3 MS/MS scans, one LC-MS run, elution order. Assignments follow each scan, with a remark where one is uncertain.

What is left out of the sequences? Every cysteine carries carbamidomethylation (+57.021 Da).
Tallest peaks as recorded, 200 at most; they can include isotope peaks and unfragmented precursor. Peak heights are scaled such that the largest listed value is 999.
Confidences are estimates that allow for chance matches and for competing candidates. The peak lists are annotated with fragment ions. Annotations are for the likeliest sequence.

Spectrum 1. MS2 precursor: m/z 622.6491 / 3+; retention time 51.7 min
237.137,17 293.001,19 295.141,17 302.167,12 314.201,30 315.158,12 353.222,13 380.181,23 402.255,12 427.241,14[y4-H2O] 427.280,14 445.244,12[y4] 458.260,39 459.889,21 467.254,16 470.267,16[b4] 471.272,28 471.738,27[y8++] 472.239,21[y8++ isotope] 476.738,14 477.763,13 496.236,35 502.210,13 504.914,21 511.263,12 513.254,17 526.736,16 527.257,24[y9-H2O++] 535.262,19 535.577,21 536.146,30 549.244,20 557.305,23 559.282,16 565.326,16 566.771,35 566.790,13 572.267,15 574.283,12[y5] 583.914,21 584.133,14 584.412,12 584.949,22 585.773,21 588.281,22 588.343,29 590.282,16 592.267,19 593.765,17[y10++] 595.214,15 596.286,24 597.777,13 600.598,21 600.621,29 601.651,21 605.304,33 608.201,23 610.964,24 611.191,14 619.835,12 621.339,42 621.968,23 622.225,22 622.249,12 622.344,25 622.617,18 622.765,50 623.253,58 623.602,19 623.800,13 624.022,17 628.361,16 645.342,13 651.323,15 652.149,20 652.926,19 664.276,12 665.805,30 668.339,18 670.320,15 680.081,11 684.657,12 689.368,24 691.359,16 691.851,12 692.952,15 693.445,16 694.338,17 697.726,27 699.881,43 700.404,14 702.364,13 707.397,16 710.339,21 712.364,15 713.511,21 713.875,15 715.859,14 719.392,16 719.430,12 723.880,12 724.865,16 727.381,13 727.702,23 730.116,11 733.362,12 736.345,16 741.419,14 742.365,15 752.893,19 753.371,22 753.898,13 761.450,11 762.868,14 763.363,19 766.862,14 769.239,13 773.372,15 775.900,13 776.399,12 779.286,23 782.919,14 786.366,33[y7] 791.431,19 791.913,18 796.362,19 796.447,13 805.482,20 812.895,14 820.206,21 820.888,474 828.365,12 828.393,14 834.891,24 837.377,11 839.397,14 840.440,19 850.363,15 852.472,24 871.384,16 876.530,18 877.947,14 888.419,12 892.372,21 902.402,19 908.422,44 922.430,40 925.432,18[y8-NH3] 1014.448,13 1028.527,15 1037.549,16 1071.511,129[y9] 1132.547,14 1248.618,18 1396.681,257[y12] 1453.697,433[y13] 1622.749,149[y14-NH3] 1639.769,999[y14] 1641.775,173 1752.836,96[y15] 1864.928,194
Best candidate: LLWGPLDERPDENGVR
Confidence in the match: probable
Order taken from the database: P5-L6, P10-D11, N13-R16

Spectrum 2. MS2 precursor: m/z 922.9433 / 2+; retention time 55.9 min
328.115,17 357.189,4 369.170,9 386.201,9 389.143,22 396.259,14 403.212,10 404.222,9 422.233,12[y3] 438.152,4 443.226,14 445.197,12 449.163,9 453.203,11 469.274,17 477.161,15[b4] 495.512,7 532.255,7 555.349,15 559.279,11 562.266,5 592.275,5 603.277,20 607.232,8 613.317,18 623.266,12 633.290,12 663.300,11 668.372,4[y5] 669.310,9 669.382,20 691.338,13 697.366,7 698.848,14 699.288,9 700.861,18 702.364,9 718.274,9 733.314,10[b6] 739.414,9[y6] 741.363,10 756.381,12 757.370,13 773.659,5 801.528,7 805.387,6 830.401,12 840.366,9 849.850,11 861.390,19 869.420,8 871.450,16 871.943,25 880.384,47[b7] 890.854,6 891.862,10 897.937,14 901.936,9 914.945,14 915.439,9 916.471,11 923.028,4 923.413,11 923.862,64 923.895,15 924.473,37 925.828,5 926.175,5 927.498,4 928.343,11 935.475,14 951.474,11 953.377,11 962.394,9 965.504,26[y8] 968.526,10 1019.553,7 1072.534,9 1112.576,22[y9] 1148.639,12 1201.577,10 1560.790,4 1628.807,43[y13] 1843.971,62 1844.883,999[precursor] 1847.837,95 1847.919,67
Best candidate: SEMEQKFPEAFVQFK
Confidence in the match: favoured

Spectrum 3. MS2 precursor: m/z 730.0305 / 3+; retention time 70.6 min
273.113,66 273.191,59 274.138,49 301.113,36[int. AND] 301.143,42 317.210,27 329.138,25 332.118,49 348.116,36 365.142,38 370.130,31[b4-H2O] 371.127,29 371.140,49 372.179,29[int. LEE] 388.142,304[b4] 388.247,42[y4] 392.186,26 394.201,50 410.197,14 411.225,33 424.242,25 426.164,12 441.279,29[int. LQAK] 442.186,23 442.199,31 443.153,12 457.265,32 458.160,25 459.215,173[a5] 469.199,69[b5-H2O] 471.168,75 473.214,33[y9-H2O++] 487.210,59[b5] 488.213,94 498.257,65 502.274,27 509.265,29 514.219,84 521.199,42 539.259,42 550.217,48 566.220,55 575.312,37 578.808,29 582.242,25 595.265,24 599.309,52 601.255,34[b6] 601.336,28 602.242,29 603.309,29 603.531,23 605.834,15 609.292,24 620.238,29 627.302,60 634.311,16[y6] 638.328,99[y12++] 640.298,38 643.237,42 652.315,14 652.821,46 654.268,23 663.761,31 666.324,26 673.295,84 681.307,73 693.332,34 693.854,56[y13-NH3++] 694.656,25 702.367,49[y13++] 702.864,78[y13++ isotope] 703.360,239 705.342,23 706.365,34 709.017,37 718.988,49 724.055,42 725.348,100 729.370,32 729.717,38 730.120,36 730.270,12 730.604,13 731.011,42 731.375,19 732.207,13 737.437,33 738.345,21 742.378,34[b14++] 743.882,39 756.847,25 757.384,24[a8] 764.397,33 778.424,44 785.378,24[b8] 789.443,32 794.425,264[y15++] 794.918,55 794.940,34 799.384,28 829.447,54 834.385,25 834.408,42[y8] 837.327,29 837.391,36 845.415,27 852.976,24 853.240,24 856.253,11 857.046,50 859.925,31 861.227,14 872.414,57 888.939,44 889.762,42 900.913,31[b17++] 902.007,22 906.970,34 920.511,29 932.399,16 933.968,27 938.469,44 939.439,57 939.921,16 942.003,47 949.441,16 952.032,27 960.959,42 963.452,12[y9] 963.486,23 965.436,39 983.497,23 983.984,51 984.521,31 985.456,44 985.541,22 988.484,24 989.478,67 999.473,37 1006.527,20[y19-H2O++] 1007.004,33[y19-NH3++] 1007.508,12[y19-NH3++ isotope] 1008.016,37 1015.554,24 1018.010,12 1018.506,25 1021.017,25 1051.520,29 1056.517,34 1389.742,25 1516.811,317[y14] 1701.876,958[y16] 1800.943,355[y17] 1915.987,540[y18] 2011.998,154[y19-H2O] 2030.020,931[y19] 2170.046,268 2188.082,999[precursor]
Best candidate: SANDVNALQAKLEEAMDAGIK
Confidence in the match: secure
Order taken from the database: S1-A2, A10-L12, M16-D17, A18-K21

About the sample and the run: Digestion protease: trypsin.